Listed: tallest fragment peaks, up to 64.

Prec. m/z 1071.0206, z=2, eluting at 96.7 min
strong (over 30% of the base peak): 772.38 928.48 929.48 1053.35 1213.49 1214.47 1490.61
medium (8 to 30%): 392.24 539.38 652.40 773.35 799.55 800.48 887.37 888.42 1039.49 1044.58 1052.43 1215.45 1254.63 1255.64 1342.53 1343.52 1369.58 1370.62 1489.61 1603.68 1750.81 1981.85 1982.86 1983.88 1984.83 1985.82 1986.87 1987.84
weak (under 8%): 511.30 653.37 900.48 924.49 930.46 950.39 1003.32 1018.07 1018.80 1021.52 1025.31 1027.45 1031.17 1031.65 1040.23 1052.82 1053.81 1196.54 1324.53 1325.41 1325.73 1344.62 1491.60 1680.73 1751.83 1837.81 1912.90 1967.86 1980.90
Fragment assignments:
- 928.48: b5
- 1213.49: y11
- 772.38: y6
- 652.40: b3
- 887.37: y7
- 799.55: b4
- 888.42: y7+i
- 1489.61: y13
- 1369.58: b10
- 800.48: b4+i
- 539.38: b2
- 1254.63: b9
- 1342.53: y12
- 392.24: b1
- 653.37: b3+i
- 1324.53: y12-18
- 900.48: a5
- 1325.41: y12-18+i
- 1196.54: y11-17
- 511.30: a2
Sequences that fit:
1. [TMTpro]-SFLFEPGGDDFYGVMR: 0.99
Mods: a TMTpro tag on the N-terminus | Precursor error: +0.3 ppm | Source protein: Dolichol-phosphate mannosyltransferase in lipid-linked oligosaccharide synthesis cluster (KY5_0150c, A0A291Q0Y8) | Location: 153-168 | Order not fixed by the main ion series: P6-D9, F11-R16

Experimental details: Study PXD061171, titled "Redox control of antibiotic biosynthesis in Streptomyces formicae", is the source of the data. Organism of origin: Streptomyces formicae. Conditions of this sample: material: whole-cell biomass; medium: SFM agar; time: 5 days growth. Digestion of the proteins employed trypsin. Recorded with CID fragmentation (instrument: Orbitrap Eclipse). MS2 resolution: low (0.5 m/z tolerance).